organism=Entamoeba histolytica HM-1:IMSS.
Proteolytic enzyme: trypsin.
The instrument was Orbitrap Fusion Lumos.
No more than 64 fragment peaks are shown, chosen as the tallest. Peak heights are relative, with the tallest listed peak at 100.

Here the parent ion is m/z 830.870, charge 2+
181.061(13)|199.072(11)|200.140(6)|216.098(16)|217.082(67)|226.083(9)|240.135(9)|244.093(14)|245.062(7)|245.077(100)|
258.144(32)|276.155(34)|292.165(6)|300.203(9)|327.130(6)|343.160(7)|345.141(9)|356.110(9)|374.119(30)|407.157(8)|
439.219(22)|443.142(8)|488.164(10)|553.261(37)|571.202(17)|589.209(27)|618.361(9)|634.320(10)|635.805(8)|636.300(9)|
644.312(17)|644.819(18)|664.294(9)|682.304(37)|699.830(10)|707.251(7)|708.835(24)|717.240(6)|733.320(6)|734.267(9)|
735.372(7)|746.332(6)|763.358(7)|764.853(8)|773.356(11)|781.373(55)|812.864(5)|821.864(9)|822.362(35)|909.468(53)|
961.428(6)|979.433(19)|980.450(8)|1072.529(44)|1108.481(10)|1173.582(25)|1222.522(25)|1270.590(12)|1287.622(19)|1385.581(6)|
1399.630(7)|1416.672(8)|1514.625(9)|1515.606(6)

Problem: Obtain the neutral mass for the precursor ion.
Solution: 1659.725 Da, from (m/z − 1.00728) × 2.

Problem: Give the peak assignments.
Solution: y2 +EK (276.16) | y3 +Y (439.22) | y4 +N (553.26) | y5 +E (682.30) | y6 +V (781.37) | y7 +K (909.47) | y8 +Y (1072.53) | y9 +T (1173.58) | y10 +N (1287.62) | y10 2+ (644.31) | y11 +E (1416.67) | y11 2+ (708.84) | y12 2+ +E (773.36) | b2 +DE (245.08) | b3 +E (374.12) | b4 +N (488.16) | b5 +T (589.21) | b8 +YKV (979.43) | b9 +E (1108.48) | b10 +N (1222.52) | b11 +Y (1385.58) | b12 +E (1514.63) | y2-H2O (258.14) | y5-H2O (664.29) | y6-H2O (763.36) | y10-NH3 (1270.59) | y10-NH3 2+ (635.81) | y11-NH3 (1399.63) | y11-H2O 2+ (699.83) | b3-H2O (356.11) | b5-H2O (571.20) | b6-H2O (734.27) | b8-H2O (961.43) | a2 (217.08) | parent-H2O 2+ (821.86) | parent-NH3 2+ (822.36) | int NT (216.10) | int EN-H2O (226.08) | int EN (244.09) | int YK (292.17) | int ENT-H2O (327.13) | int VEN (343.16) | int ENT (345.14) | int ENY (407.16) | y10 2+ iso1 (644.82)

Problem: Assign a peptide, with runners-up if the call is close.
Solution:
  DEENTYKVENYEK 0.99